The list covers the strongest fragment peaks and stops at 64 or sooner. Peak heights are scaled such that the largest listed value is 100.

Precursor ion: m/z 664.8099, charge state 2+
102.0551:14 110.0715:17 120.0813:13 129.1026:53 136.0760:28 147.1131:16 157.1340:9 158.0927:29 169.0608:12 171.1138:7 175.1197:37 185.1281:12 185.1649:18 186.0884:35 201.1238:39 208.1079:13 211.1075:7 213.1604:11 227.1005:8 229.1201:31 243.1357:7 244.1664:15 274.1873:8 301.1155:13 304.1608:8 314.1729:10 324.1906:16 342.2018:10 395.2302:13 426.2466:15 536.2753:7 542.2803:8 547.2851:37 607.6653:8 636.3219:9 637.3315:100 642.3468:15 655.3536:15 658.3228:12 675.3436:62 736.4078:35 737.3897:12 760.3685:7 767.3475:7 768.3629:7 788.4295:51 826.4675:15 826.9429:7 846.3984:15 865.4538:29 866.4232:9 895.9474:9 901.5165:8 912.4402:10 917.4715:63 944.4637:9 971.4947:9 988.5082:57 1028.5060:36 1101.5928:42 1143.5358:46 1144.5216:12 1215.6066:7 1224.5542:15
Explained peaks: y1 at 175.1197, y2 at 304.1608, y5 at 637.3315, y6 at 736.4078, y7 at 865.4538, y8 at 1028.5060, y9 at 1143.5358, b2 at 186.0884, b3 at 301.1155, b2-NH3 at 169.0608, a2 at 158.0927, imm. E at 102.0551, imm. Y at 136.0760
First choice: NADYEVGLYER
P(correct): 0.99
Other contenders: none
Modified residues: none; Elemental formula: C58H85N15O21; Theoretical neutral mass: 1327.6044 Da; Backbone bonds with an ion: 7 of 10; Stretches of unproven order: N1-A2, G7-Y9
Apparently also in the isolation window: EVLAEIQGSEVR, charge 2, m/z 665.36; its peaks: b2 at 229.1201, y2 at 274.1873, b3 at 342.2018, b5 at 542.2803, y5 at 547.2851, y6 at 675.3436, y7 at 788.4295, y8 at 917.4715, y9 at 988.5082, y10 at 1101.5928

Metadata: Sample organism: Desulfofundulus sp. TPOSR. The sample: strain: TPOSR (DSM 110707); genome: GCF_011393055.1; material: cells; treatment: lactate (20 mM) as electron donor; time: mid-exponential phase. Proteolysis was carried out with trypsin. Precursors were fragmented using HCD; instrument: Orbitrap Exploris 480.